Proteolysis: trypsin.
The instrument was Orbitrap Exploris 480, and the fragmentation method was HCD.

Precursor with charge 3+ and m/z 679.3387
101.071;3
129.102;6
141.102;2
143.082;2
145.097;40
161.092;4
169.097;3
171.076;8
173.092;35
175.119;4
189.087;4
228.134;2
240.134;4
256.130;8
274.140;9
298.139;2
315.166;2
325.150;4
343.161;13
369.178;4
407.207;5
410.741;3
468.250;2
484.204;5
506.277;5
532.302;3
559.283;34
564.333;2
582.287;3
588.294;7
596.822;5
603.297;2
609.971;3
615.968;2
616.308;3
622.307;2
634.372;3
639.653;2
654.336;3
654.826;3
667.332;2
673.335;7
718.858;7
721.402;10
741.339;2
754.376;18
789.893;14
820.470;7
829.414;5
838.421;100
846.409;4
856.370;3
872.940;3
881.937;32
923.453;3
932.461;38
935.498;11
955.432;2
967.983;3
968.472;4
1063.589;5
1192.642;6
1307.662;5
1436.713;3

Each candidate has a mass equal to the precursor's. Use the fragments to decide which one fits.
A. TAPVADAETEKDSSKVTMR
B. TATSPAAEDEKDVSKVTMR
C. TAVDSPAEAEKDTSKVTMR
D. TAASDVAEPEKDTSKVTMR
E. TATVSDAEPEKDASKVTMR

The answer is B. b and y ions with a match: 9 for A, 25 for B, 8 for C, 8 for D and 10 for E.

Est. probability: 99%
Marked peaks:
mz,ion
838.421,y15++
145.097,a2
932.461,y17++
173.092,b2
881.937,y16++
754.376,y13++
789.893,y14++
343.161,b4-H2O
935.498,y8
721.402,y6
274.140,b3
256.130,b3-H2O
171.076,internal TS-H2O
673.335,parent-H2O+++
718.858,y12++
588.294,y16+++
820.470,y7
1192.642,y10
1063.589,y9
829.414,y15-H2O++
407.207,y3
484.204,internal PAAED
596.822,y10++
1307.662,y11
506.277,y4
240.134,internal PAA
189.087,internal TS
161.092,internal TS-CO
175.119,y1
369.178,internal PAAE
923.453,y17-H2O++
169.097,internal PA
634.372,y5
967.983,y18++
1436.713,y12
654.336,y11++
532.302,y9++
582.287,b7-H2O
872.940,y16-H2O++
410.741,y7++
468.250,y8++
141.102,internal PA-CO
143.082,internal AA